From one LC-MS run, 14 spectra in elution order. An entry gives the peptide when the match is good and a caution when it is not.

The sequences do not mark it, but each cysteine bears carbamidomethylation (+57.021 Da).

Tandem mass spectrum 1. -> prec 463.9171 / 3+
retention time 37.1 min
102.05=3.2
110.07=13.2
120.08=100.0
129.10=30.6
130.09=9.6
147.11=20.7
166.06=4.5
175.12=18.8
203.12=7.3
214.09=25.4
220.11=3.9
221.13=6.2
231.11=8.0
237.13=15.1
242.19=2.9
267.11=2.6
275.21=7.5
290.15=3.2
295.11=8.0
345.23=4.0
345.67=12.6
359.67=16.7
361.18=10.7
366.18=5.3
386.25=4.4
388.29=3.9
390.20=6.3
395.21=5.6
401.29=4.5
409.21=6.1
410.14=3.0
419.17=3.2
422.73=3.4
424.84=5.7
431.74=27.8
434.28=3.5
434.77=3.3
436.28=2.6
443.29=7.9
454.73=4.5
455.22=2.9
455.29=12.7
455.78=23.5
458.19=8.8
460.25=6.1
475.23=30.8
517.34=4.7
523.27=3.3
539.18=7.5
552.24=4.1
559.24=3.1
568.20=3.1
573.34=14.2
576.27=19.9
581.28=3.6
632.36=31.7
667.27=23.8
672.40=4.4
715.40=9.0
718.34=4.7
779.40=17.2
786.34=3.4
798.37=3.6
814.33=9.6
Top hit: ASRHEHVLDVAR
Match probability: 90%
Annotation:
ion	m/z
imm(E)	102.05
imm(H)	110.07
y_1	175.12
y_3	345.23
b_6²⁺	359.67
b_7²⁺	409.21
y_4	460.25
b_9²⁺	523.27
y_5	573.34
b_5	581.28
y_6	672.40
b_6	718.34
Looks chimeric with: FM[Oxidation]DEIKK (2+, m/z 463.74): y_1 147.11, y_2 275.21, b_2 295.11, y_3 388.29, b_3 410.14, y_4 517.34, b_4 539.18, y_5 632.36, y_6 779.40

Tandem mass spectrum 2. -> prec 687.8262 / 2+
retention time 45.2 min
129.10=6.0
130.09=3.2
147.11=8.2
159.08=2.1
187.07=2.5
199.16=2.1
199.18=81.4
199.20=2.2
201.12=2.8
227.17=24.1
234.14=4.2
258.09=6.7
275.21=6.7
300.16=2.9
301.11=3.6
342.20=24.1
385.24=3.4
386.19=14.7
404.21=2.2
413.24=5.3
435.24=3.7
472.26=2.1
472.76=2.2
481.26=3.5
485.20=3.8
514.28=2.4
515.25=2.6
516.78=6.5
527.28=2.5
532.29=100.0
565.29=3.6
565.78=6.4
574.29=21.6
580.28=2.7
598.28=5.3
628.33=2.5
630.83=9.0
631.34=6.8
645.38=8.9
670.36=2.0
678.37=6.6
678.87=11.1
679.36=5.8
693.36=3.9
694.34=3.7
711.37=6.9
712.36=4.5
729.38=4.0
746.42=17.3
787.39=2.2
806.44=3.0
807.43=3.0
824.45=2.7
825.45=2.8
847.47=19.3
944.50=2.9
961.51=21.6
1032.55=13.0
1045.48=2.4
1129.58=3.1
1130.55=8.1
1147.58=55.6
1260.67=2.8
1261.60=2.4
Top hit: LSEEEFYKDSK
Match probability: 90%
Annotation:
ion	m/z
y_1-H2O	129.10
y_1-NH3	130.09
y_1	147.11
b_2	201.12
y_2	234.14
y_6	787.39
y_8	1045.48
Looks chimeric with: LIDANTTIPCKK (2+, m/z 687.37): b_2 227.17, y_2 275.21, b_3 342.20, b_4 413.24, y_3 435.24, b_5 527.28, y_4 532.29, b_6 628.33, y_5 645.38, y_6 746.42, y_7 847.47, y_8 961.51, y_9 1032.55, y_10 1147.58, y_11 1260.67

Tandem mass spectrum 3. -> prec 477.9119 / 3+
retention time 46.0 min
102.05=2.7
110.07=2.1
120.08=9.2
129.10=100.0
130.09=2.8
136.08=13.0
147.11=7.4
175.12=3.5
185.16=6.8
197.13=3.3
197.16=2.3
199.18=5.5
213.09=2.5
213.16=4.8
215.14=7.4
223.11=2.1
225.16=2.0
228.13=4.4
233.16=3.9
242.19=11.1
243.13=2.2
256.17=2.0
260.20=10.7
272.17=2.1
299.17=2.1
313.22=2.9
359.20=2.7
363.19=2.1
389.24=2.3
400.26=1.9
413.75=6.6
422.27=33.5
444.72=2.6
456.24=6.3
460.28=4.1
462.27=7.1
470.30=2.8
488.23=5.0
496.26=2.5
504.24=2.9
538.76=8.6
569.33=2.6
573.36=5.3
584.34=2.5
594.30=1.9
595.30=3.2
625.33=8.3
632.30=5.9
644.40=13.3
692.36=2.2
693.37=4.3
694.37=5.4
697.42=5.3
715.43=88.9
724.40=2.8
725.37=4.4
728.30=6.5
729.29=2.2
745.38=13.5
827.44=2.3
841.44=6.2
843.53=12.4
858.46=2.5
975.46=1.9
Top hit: ELITSYTQHSPR
Match probability: 90%
Annotation:
ion	m/z
a_1	102.05
imm(H)	110.07
imm(Y)	136.08
y_1	175.12
a_2	215.14
b_2	243.13
y_2	272.17
y_3	359.20
y_6²⁺	363.19
y_7²⁺	444.72
y_8²⁺	488.23
y_4	496.26
y_9²⁺	538.76
y_10²⁺	595.30
y_6	725.37
y_8	975.46
Looks chimeric with: IKAALAELK (2+, m/z 478.81): y_1 147.11, b_2 242.19, y_2 260.20, b_3 313.22, y_3 389.24, y_4 460.28, y_5 573.36, y_6 644.40, b_7 697.42, y_7 715.43, y_8 843.53

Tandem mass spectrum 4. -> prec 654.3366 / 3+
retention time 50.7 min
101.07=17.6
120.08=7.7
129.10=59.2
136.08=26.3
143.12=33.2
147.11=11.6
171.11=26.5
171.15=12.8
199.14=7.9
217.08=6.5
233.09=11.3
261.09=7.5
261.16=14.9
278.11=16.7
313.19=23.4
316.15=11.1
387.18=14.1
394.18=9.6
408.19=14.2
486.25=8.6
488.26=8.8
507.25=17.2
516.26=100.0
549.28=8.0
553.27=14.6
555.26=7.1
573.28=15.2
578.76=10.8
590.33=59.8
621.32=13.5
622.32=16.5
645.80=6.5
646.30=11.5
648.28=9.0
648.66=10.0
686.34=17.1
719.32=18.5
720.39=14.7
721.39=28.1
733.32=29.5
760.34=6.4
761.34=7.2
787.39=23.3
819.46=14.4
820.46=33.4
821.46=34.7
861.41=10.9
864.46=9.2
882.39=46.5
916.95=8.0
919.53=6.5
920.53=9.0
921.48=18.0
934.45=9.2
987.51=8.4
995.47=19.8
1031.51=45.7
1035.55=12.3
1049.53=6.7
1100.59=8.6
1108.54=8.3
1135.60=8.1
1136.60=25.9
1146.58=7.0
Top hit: KNDLTGSVTAIKPDEMNK
Match probability: 90%
Annotation:
ion	m/z
y_1-H2O	129.10
y_1	147.11
y_2	261.16
prec-NH3³⁺	648.66
y_6	733.32
y_7	861.41
y_17²⁺	916.95
b_10	987.51
b_11	1100.59
y_10	1146.58
Looks chimeric with: YNPFTHTICR (2+, m/z 654.81): b_2 278.11, y_4 549.28, y_5 686.34, b_6 760.34, y_6 787.39, y_7 934.45, y_8 1031.51

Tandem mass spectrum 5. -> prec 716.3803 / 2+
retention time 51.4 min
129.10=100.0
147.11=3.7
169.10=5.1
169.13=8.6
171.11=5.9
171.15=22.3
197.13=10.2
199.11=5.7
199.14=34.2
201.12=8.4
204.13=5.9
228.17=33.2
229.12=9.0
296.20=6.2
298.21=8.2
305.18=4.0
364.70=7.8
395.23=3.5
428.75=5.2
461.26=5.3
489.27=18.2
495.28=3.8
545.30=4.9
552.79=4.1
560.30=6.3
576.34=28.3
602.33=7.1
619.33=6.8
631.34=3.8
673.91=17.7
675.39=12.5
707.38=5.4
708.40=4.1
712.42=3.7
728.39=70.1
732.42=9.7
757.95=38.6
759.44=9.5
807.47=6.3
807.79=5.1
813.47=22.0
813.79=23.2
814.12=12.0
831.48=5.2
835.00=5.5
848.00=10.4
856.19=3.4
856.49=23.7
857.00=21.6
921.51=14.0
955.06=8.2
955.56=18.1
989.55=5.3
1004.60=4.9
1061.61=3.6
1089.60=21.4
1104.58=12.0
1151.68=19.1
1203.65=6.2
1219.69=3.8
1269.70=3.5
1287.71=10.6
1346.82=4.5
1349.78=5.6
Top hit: EVVDGTVIAMNKR
Match probability: 90%
Annotation:
ion	m/z
a_2	201.12
b_2	229.12
y_9²⁺	495.28
y_10²⁺	552.79
y_11²⁺	602.33
y_5	619.33
prec-H2O²⁺	707.38
y_6	732.42
y_7	831.48
y_9	989.55
y_10	1104.58
y_11	1203.65
Looks chimeric with: VVVKPVTRPTTPAPAPTPVVKPAAPSTGK (4+, m/z 716.67): y_1 147.11, b_2 199.14, y_2 204.13, b_3 298.21, y_3 305.18, y_5 489.27, y_6 560.30, y_7 631.34, y_8 728.39, y_9 856.49, y_12 1151.68, b_13 1346.82, y_14 1349.78

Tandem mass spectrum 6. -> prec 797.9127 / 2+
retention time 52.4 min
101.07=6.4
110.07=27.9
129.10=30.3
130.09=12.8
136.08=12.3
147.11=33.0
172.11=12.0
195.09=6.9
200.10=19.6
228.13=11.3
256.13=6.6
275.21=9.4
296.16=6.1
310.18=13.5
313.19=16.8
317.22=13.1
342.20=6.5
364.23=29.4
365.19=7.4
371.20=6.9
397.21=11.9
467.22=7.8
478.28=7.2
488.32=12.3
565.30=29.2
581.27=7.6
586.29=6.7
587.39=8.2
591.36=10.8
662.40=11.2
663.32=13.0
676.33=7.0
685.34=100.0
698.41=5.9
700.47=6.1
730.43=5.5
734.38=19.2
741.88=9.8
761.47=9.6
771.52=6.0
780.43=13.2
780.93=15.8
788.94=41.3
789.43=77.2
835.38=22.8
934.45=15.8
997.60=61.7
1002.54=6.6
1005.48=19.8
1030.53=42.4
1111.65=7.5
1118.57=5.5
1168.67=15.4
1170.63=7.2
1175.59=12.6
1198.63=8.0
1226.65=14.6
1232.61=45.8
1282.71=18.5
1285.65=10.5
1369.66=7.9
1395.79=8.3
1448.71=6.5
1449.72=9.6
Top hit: AIREFINGEPASYK
Match probability: 90%
Annotation:
ion	m/z
y_1-H2O	129.10
y_1-NH3	130.09
imm(Y)	136.08
y_1	147.11
y_2	310.18
y_3	397.21
y_5	565.30
y_6-H2O	676.33
b_6	730.43
a_9	1002.54
b_9	1030.53
a_11	1170.63
b_11	1198.63
b_12	1285.65
b_13	1448.71
Looks chimeric with: ILHGGLAVGDSGSDGIK (2+, m/z 798.42): y_3 317.22, b_3 364.23, b_5 478.28, b_6 591.36, b_7 662.40, b_8 761.47, y_9 835.38, y_10 934.45, y_11 1005.48, y_13 1175.59, y_14 1232.61, b_16 1449.72

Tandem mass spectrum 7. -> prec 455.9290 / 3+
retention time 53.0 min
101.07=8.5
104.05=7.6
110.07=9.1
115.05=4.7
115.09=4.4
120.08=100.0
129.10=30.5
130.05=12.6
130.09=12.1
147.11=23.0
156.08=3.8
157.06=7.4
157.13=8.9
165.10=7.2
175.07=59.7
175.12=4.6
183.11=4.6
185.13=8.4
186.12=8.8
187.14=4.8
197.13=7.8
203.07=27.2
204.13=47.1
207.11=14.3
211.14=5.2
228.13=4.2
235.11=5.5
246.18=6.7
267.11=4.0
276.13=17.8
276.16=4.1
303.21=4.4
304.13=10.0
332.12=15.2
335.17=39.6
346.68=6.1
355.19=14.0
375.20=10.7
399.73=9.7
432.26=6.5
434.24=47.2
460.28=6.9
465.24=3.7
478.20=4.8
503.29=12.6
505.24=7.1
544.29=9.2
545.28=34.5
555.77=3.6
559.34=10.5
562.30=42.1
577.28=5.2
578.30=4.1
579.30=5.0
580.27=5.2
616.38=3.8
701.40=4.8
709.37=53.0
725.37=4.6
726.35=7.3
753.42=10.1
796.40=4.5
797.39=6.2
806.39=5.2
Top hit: HEVVDKVIEAVK
Match probability: 90%
Annotation:
ion	m/z
imm(H)	110.07
y_1-H2O	129.10
y_1-NH3	130.09
y_1	147.11
y_2	246.18
b_2	267.11
b_4	465.24
y_5	559.34
b_5	580.27
Looks chimeric with: DSFQVMGK (2+, m/z 456.22): b_2 203.07, y_2 204.13, y_3 335.17, y_4 434.24, y_5 562.30, y_6 709.37, y_7 796.40

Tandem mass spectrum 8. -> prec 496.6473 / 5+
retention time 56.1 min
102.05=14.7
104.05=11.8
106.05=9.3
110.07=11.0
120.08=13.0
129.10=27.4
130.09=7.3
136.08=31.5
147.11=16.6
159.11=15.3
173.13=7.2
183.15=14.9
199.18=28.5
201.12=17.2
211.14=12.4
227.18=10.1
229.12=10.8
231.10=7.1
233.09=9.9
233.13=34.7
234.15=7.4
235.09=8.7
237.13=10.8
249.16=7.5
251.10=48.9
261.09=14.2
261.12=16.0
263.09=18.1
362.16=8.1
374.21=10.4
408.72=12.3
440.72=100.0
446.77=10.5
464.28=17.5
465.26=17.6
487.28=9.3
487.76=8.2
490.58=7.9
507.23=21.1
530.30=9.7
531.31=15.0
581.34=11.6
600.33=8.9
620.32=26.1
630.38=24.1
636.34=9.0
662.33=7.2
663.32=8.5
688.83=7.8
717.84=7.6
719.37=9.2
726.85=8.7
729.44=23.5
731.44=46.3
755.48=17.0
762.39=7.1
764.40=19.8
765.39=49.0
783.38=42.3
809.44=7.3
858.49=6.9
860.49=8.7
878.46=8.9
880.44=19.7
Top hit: DYGLHQISIEEDGKEPSPSHLK
Match probability: 60%
Annotation:
ion	m/z
imm(E)	102.05
imm(H)	110.07
y_1-H2O	129.10
y_1-NH3	130.09
imm(Y)	136.08
y_1	147.11
a_2	251.10
b_2-H2O	261.09
y_7-H2O²⁺	374.21
y_5	581.34
y_12²⁺	662.33
y_13-H2O²⁺	717.84
y_13²⁺	726.85

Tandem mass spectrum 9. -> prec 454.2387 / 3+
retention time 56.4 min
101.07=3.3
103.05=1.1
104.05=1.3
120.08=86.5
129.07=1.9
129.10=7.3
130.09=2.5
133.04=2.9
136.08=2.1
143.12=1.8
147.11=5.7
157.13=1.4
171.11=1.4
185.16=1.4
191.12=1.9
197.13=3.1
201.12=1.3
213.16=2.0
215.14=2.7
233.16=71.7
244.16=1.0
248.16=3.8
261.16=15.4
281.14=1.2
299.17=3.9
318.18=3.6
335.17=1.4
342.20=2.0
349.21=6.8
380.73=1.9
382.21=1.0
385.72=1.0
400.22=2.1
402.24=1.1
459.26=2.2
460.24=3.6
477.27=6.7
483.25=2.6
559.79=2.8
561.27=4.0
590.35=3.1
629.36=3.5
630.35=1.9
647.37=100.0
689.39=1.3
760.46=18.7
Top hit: EICGVKLPEGMK
Match probability: 90%
Annotation:
ion	m/z
imm(M)	104.05
y_1-H2O	129.10
y_1-NH3	130.09
imm(C(cam))	133.04
y_1	147.11
a_2	215.14
y_5²⁺	281.14
y_3	335.17
y_10²⁺	559.79
y_5	561.27
Looks chimeric with: FLGIQTTK (2+, m/z 454.27): y_2 248.16, b_2 261.16, b_3 318.18, y_3 349.21, y_4 477.27, y_5 590.35, y_6 647.37, y_7 760.46

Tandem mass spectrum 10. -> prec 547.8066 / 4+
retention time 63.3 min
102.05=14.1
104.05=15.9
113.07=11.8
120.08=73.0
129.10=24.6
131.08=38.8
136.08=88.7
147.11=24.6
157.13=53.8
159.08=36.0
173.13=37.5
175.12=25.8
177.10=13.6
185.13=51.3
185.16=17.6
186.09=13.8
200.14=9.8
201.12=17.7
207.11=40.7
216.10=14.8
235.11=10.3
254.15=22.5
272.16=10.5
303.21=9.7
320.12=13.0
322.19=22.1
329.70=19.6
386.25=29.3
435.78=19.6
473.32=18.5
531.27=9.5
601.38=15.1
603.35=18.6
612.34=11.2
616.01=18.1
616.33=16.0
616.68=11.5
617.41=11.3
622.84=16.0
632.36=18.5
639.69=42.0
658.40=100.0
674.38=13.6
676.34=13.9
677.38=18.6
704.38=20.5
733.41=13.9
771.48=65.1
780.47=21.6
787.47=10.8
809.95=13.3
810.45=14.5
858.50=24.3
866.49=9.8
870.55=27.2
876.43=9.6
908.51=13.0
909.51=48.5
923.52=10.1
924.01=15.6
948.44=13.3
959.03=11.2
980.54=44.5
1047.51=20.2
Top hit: ASLANLNEKDYVVIGQGIKR
Match probability: 99%
Annotation:
ion	m/z
imm(E)	102.05
a_2	131.08
imm(Y)	136.08
int LA-CO	157.13
b_2	159.08
int SL-CO	173.13
y_1	175.12
int LA	185.13
int AN	186.09
y_3-NH3²⁺	200.14
int SL	201.12
b_3-H2O	254.15
b_3	272.16
y_2	303.21
y_6²⁺	329.70
y_7²⁺	386.25
y_8²⁺	435.78
y_4	473.32
y_5	601.38
y_16³⁺	616.01
y_17³⁺	639.69
y_6	658.40
y_18³⁺	677.38
y_7	771.48
y_14²⁺	809.95
y_14²⁺ iso1	810.45
y_15²⁺	866.49
y_8	870.55
y_16²⁺	923.52
y_17²⁺	959.03

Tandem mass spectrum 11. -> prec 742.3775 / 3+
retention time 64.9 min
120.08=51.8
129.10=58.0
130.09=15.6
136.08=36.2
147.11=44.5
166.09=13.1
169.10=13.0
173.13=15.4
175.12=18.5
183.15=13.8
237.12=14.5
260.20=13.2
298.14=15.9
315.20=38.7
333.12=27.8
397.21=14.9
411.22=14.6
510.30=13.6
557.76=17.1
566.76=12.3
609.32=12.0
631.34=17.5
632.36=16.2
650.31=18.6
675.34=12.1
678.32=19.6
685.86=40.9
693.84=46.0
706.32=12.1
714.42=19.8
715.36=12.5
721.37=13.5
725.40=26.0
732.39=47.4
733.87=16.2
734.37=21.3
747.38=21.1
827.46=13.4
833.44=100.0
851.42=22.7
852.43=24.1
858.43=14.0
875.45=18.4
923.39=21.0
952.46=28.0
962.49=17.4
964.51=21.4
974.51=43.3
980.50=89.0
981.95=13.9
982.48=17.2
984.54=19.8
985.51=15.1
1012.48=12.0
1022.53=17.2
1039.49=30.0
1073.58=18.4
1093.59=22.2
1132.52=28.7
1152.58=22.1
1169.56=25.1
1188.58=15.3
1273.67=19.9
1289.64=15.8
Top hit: IDKLNQADSM[Oxidation]IFTTENQLK
Match probability: 90%
Annotation:
ion	m/z
imm(F)	120.08
y_1-H2O	129.10
y_1-NH3	130.09
y_1	147.11
y_2	260.20
b_10-H2O²⁺	557.76
b_10²⁺	566.76
y_5	631.34
y_6-NH3	715.36
y_6	732.39
y_7	833.44
y_8-H2O	962.49
y_8	980.50
y_9	1093.59
b_10	1132.52

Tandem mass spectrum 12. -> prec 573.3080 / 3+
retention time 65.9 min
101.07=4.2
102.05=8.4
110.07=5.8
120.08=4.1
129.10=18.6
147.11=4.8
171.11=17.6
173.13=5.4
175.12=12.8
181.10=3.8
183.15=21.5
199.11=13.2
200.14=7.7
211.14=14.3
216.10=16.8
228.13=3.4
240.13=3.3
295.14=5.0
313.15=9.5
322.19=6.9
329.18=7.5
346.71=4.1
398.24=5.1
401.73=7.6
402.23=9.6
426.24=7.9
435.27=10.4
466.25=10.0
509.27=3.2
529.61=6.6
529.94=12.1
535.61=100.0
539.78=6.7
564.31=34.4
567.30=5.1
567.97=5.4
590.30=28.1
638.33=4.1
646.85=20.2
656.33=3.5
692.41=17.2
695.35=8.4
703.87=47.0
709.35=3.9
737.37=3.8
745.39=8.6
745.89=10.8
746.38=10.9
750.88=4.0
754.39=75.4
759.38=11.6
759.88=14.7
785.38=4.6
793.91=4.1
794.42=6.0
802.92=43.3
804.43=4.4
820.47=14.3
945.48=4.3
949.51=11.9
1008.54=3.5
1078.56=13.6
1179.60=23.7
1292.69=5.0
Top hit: LPTNLTEEQKELFR
Match probability: 99%
Annotation:
ion	m/z
imm(Q)	101.07
imm(E)	102.05
imm(F)	120.08
int PT-CO	171.11
y_1	175.12
int PT-H2O	181.10
a_2	183.15
int PT	199.11
int NL-CO	200.14
b_2	211.14
int TN	216.10
int NL	228.13
int PTN-H2O	295.14
int PTN	313.15
y_2	322.19
int TNL	329.18
y_5²⁺	346.71
a_4	398.24
y_6-H2O²⁺	401.73
y_6-NH3²⁺	402.23
b_4	426.24
y_3	435.27
y_7-H2O²⁺	466.25
y_13³⁺	535.61
y_8²⁺	539.78
y_4	564.31
prec-H2O³⁺	567.30
y_9²⁺	590.30
y_10-NH3²⁺	638.33
y_10²⁺	646.85
y_5	692.41
y_11-NH3²⁺	695.35
y_11²⁺	703.87
y_12-H2O²⁺	745.39
y_12-H2O²⁺ iso1	745.89
y_12²⁺	754.39
y_13-H2O²⁺	793.91
y_13-H2O²⁺ iso1	794.42
y_13²⁺	802.92
y_6	820.47
y_7	949.51
y_8	1078.56
y_9	1179.60
y_10	1292.69

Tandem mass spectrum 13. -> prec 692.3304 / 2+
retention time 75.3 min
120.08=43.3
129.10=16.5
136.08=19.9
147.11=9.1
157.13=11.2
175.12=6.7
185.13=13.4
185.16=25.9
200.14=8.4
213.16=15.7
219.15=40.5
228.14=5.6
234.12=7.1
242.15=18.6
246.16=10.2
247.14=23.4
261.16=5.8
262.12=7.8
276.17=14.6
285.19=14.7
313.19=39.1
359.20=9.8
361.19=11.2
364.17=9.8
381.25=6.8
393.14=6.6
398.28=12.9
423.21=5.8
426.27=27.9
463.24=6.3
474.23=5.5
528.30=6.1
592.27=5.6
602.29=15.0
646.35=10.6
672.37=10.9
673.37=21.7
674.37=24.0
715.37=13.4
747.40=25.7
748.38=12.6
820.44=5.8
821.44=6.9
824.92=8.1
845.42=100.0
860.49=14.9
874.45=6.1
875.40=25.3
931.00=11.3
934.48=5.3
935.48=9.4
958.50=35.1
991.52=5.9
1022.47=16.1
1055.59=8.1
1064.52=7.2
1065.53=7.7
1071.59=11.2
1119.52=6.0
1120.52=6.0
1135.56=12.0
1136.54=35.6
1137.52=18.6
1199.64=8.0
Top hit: YGGDMLTSVVDAR
Match probability: 90%
Next best: VFNFCIQDSPR via the M+1 peak [5%]
The fragments do not clearly separate these candidates.
Annotation under the best match:
ion	m/z
imm(Y)	136.08
y_1	175.12
y_2	246.16
y_3	361.19
b_4	393.14
y_12-NH3²⁺	602.29
y_6	646.35
y_7	747.40
y_8	860.49
y_9	991.52
Looks chimeric with: IAGAILPGVEVCGK (2+, m/z 692.39): y_1 147.11, b_2 185.13, b_3 242.15, b_4 313.19, y_3 364.17, b_5 426.27, y_4 463.24, y_8 845.42, y_9 958.50, y_10 1071.59, y_12 1199.64

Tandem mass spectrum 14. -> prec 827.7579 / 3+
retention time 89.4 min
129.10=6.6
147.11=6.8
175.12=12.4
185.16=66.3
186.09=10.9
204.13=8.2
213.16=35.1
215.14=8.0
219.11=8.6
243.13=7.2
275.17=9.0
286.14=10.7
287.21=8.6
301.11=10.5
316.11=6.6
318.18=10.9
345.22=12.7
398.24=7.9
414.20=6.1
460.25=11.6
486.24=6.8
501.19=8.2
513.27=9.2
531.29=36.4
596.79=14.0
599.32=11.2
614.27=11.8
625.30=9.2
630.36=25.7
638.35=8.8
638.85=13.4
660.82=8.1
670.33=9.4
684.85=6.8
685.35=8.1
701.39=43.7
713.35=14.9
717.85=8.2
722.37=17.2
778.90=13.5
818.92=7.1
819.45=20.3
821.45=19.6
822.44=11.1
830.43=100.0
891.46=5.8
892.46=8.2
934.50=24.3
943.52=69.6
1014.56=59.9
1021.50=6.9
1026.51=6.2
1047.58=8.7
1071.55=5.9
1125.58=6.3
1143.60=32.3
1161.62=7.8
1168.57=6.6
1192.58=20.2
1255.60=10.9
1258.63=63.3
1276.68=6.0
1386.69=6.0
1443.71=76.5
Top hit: VDHKLEVPSDEANLDGLNFLAGK
Match probability: 90%
Annotation:
ion	m/z
y_1-H2O	129.10
y_1	147.11
y_2	204.13
y_3	275.17
b_11²⁺	625.30
b_12²⁺	660.82
b_13²⁺	717.85
b_7	821.45
y_9	934.50
y_10	1047.58
y_21-NH3²⁺	1125.58
y_11	1161.62
Looks chimeric with: VIGQDEAIEAVADAVR (2+, m/z 828.43): y_1 175.12, b_2 213.16, y_3 345.22, b_4 398.24, y_4 460.25, b_5 513.27, y_5 531.29, y_6 630.36, y_7 701.39, b_7 713.35, y_8 830.43, y_9 943.52, y_10 1014.56, b_10 1026.51, y_11 1143.60, y_12 1258.63, y_13 1386.69, y_14 1443.71

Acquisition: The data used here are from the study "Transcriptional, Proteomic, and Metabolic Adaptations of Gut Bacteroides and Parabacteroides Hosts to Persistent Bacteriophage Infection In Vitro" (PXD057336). Protein cleavage by trypsin. The fragmentation method was HCD, and the measurements were made on Orbitrap Exploris 480.